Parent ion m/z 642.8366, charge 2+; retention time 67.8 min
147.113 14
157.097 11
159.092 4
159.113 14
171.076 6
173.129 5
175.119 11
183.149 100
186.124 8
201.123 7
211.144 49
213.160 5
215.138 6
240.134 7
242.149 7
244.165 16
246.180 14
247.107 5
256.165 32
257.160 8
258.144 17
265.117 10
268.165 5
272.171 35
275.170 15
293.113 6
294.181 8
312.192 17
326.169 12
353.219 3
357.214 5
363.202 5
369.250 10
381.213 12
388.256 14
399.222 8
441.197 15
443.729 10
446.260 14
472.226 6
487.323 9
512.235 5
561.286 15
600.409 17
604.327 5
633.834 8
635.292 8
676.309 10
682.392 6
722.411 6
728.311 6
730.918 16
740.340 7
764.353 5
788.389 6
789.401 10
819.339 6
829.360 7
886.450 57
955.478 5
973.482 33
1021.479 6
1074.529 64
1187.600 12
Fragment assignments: {"y1 +K": 147.113, "y2 +V": 246.180, "y4 +AE": 446.260, "y5 +D": 561.286, "y6 +D": 676.309, "y7 +L": 789.401, "y8 +P": 886.450, "y8^2+": 443.729, "y9 +S": 973.482, "y10 +T": 1074.529, "b2 +PL": 211.144, "b3 +T": 312.192, "b4 +S": 399.222, "y3-H2O": 357.214, "y9-H2O": 955.478, "b3-H2O": 294.181, "b4-H2O": 381.213, "b10-H2O": 1021.479, "a2": 183.149, "p-H2O^2+": 633.834, "int LT": 215.138, "int PLD": 326.169, "int PLDD": 441.197, "int PLDDA": 512.235}
Likeliest peptide: PLTSPLDDAEVK
How sure: 99%
Mods: none; Precursor error: -1.8 ppm; Measured neutral mass: 1283.659 Da; Stretches of unproven order: P1-L2, A9-E10

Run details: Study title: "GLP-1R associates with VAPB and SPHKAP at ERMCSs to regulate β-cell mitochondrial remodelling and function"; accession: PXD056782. Sample organism: Rattus norvegicus. Sample conditions: material: beta cell line (insulinoma cells); extract: anti-FLAG co-immunoprecipitate, on-bead tryptic digest. Proteolysis: trypsin. Instrument and fragmentation method: Q Exactive, HCD.